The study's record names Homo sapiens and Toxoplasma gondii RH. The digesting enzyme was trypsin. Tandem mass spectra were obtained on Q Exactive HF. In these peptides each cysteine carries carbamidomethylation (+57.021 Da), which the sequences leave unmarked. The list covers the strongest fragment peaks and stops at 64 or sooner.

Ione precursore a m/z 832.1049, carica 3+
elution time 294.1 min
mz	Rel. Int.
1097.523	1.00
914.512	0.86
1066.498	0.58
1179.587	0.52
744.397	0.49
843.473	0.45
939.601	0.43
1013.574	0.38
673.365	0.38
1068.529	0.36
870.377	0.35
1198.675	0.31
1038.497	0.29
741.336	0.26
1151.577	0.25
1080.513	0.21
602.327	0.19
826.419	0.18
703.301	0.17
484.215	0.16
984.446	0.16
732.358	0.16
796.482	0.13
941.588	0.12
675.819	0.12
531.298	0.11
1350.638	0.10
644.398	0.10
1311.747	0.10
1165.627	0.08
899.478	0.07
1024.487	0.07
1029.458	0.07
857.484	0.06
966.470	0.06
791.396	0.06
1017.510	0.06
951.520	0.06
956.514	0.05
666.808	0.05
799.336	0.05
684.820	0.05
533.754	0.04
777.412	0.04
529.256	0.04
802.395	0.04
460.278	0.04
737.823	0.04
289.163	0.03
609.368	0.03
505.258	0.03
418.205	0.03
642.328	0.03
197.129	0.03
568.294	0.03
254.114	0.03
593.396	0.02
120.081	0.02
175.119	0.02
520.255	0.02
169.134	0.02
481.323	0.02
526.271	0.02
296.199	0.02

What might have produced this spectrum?
DGETGSRPPSLPSSLVAVAAALENR
Confidence in the match: near certain
Could also be: none close

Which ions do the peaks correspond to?
| m/z | ion |
|---|---|
| 1097.523 | b11 |
| 914.512 | y9 |
| 744.397 | y7 |
| 843.473 | y8 |
| 1013.574 | y10 |
| 673.365 | y6 |
| 1151.577 | b24-H2O²⁺ |
| 1080.513 | b11-NH3 |
| 602.327 | y5 |
| 826.419 | b17²⁺ |
| 703.301 | b7 |
| 484.215 | b10-NH3²⁺ |
| 984.446 | b10 |
| 732.358 | b15-H2O²⁺ |
| 675.819 | b14-H2O²⁺ |
| 531.298 | y4 |
| 1350.638 | b14-H2O |
| 684.820 | b14²⁺ |
| 289.163 | y2 |
| 418.205 | y3 |
| 175.119 | y1 |

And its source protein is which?
Endonuclease/exonuclease/phosphatase domain-containing protein (BN1205_082670, V4ZIW4, Toxoplasma gondii), residues 251 to 275.

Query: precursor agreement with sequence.
The m/z calculates to 832.1014, so the error is +4.2 ppm.

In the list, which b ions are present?
b7, b10, b11, b14 and b17.